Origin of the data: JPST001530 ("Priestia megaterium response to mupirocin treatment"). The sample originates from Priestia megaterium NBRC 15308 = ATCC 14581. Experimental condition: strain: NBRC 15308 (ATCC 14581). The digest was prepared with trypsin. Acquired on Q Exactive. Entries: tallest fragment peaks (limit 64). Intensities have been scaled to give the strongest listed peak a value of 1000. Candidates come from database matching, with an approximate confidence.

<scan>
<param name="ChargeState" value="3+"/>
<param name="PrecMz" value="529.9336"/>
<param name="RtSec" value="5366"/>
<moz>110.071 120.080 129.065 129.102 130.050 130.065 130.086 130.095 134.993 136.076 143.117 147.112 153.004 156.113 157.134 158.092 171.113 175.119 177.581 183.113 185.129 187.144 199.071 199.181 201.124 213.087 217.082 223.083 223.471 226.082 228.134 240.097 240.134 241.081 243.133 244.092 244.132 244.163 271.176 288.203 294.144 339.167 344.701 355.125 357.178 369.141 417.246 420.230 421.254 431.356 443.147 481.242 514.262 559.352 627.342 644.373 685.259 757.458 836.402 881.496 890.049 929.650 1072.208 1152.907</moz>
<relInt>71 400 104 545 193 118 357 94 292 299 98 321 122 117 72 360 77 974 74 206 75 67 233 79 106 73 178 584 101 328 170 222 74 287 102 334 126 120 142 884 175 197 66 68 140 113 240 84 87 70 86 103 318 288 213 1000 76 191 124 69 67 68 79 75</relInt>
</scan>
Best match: ENISEEEILNELR (confidence 99%)
Modified residues: none; Theoretical neutral mass: 1586.7788 Da; Bonds covered: 7 of 12; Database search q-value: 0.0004; Precursor neutral mass: 1586.779 Da; Order not fixed by the main ion series: E1-N2, S4-E7, L9-N10
Labelled peaks: 175.12: y1, 288.20: y2, 417.25: y3, 644.37: y5, 757.46: y6, 244.09: b2, 357.18: b3, 158.09: y1-17, 271.18: y2-17, 514.26: y4-17, 627.34: y5-17, 226.08: b2-18, 339.17: b3-18, 685.26: b6-17, 183.11: internal-IS-18, 199.07: internal-SE-18, 201.12: internal-IS, 217.08: internal-SE, 228.13: internal-NI, 243.13: internal-EI